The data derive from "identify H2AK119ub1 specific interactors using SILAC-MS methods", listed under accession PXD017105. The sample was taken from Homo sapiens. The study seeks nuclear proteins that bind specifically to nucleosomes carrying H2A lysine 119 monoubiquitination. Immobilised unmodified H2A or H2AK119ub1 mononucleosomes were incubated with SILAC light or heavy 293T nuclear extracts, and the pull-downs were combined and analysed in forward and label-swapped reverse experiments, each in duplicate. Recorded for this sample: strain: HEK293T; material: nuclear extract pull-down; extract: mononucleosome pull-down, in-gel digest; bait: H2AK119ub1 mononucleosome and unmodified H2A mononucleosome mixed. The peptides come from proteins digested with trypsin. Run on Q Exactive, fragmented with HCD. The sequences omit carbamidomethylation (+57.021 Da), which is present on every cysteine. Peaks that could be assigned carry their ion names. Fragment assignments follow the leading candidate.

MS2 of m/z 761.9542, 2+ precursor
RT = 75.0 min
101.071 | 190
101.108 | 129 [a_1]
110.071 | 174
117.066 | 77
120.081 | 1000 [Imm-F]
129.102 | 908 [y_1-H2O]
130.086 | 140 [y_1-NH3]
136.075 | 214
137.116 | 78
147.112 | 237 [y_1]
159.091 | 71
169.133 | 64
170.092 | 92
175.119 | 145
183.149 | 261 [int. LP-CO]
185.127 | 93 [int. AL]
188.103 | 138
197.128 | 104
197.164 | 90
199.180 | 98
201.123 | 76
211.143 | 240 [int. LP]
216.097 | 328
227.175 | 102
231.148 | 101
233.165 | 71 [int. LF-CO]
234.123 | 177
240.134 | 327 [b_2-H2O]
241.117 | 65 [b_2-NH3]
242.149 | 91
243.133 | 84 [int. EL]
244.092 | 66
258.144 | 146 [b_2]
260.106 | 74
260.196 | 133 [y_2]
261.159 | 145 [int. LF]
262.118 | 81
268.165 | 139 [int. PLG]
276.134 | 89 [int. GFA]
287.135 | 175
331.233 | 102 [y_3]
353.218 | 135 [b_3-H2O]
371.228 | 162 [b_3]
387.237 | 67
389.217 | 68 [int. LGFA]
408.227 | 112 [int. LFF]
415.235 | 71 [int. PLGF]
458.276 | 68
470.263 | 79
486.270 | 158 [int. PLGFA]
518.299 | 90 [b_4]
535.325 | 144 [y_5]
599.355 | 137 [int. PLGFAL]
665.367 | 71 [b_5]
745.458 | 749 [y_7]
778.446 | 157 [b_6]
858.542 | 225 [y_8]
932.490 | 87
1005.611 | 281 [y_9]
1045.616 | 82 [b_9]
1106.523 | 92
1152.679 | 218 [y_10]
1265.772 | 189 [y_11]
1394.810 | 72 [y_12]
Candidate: KELFFLPLGFALK
Match confidence: 99%
Calculated mass: 1521.8959 Da
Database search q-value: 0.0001
Protein match: DNA-directed RNA polymerase I subunit RPA2 (POLR1B, Q9H9Y6)
Position in protein: 242-254
Species: Homo sapiens
Neutral mass: 1521.894 Da